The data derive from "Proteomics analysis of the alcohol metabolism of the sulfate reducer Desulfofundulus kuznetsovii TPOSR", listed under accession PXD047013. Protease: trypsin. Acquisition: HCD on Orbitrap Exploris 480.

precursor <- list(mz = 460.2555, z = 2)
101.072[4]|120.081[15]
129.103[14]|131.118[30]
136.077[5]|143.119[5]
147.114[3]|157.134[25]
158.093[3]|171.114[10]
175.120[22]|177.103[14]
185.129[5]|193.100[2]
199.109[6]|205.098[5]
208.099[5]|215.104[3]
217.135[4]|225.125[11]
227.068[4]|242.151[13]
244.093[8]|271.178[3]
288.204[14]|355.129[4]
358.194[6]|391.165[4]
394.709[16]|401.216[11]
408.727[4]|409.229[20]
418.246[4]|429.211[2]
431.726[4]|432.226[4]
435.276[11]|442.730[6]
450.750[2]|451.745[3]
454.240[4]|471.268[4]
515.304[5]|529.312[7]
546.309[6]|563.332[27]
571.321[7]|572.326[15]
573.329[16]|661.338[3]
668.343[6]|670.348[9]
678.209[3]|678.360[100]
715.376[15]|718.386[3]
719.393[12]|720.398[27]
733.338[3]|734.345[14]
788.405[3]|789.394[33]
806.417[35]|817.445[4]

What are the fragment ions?
101.072 (imm. Q), 120.081 (imm. F), 158.093 (y1-NH3), 175.120 (y1), 225.125 (b2-NH3), 242.151 (b2), 244.093 (int(QD)), 271.178 (y2-NH3), 288.204 (y2), 391.165 (int(DQF)), 394.709 (y6-H2O^2+), 418.246 (y3-NH3), 435.276 (y3), 451.745 (p-NH3^2+), 546.309 (y4-NH3), 563.332 (y4), 661.338 (y5-NH3), 678.360 (y5), 788.405 (y6-H2O), 789.394 (y6-NH3), 806.417 (y6)

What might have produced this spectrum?
LQDQFLR
Conf.: 0.99

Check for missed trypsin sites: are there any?
None.